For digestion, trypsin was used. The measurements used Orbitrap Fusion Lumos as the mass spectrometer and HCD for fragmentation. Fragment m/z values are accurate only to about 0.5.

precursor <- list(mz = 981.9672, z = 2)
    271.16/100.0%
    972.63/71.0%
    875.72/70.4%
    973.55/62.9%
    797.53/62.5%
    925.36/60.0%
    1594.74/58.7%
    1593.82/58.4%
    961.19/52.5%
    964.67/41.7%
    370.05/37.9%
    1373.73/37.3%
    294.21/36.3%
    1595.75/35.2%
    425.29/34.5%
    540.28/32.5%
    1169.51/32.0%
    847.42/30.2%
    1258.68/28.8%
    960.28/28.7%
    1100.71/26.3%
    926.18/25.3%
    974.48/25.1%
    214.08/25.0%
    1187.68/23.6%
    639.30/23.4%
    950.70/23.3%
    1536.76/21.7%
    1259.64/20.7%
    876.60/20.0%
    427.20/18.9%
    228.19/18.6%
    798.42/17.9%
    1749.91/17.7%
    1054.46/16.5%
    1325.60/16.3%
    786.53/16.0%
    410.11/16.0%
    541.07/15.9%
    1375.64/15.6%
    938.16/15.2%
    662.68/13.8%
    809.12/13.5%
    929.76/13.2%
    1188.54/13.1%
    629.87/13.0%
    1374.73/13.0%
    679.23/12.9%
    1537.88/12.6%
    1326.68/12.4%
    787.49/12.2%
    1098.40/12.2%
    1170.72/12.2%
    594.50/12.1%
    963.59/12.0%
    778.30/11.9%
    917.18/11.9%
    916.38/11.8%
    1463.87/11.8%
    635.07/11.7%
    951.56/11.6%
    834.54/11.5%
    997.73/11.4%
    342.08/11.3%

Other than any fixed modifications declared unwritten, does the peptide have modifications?
Yes. Modification(s): carbamylation on the N-terminus.

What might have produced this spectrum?
[Carbamyl]-AVGVGYDASKGEFVDMFK - 0.85

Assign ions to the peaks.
{"b2": 214.08, "b3": 271.16, "y2": 294.21, "y3": 425.29, "b5": 427.20, "y4": 540.28, "y10++": 594.50, "y11++": 629.87, "y5": 639.30, "y6": 786.53, "y14++": 797.53, "y16++": 875.72, "y17++": 925.36, "a10": 963.59, "y8": 972.63, "y9": 1100.71, "y10": 1187.68, "y10 isotope": 1188.54, "y11": 1258.68, "y11 isotope": 1259.64, "y12": 1373.73, "y12 isotope": 1374.73, "y13": 1536.76, "y13 isotope": 1537.88, "y14": 1593.82, "y14 isotope": 1594.74, "y16": 1749.91}